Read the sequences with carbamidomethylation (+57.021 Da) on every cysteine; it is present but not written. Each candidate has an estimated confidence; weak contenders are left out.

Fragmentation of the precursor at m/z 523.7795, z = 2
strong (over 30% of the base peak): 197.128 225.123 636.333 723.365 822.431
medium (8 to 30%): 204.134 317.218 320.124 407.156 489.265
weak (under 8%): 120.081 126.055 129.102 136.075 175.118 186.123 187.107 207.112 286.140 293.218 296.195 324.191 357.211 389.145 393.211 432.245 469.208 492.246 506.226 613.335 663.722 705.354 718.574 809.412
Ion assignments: y2 (204.134), y3 (317.218), y4 (432.245), y5 (489.265), y6 (636.333), y7 (723.365), y8 (822.431), b1 (126.055), b2 (225.123), b3 (324.191), y1-18 (129.102), y2-18 (186.123), y2-17 (187.107), y7-18 (705.354), b2-18 (207.112), b4-18 (393.211), a2 (197.128), a3 (296.195), internal-GDI (286.140), internal-FGD (320.124), internal-SFGD (407.156), imm(F) (120.081)
Potential peptides: {"(fo)-PVVSFGDIGK": 0.85}
Mods: formylation on the N-terminus
Formula: C48H75N11O15
Monoisotopic mass: 1045.5444 Da
Precursor error: +0.0 ppm
Matched intensity: 90%
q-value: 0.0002

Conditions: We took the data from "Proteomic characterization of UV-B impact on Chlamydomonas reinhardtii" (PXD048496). organism=Chlamydomonas reinhardtii. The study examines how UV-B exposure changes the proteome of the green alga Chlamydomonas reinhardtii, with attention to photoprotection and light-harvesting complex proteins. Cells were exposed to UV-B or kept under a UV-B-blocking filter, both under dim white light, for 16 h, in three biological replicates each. Conditions of this sample: material: cells, membrane-enriched pellet; treatment: control (UV-B blocked); time: 16 h; medium: High Salt Medium. enzyme=trypsin. Mass spectrometer used: Q Exactive HF.